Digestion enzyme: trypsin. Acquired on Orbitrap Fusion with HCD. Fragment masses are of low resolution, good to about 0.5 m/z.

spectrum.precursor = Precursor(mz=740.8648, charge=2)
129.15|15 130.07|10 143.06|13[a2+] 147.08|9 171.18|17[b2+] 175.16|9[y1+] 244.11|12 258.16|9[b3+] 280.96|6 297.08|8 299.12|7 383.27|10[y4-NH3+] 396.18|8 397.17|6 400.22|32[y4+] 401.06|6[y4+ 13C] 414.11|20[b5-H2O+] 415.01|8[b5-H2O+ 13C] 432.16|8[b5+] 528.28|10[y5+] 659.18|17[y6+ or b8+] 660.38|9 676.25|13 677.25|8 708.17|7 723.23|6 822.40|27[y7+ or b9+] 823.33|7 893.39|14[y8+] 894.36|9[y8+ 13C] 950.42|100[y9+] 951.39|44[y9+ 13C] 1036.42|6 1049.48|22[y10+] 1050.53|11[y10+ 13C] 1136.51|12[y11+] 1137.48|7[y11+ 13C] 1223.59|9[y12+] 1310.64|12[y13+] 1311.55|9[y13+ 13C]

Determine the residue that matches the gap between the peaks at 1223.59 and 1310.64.
The spacing comes out at 87.05. That corresponds to serine (S), residue mass 87.03.

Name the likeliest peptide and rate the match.
- AVSSSVGAYMQPGAR 99%

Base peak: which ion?
mz=950.42; ion=y9+; description=the last 9 residues (GAYMQPGAR), charge 1+

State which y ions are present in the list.
y1, y4, y5, y8, y9, y10, y11, y12 and y13.

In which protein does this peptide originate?
Tuftelin-interacting protein 11 (tfip11, Q66J74), residues 702 to 716; it is shared, with other genes numbering 1.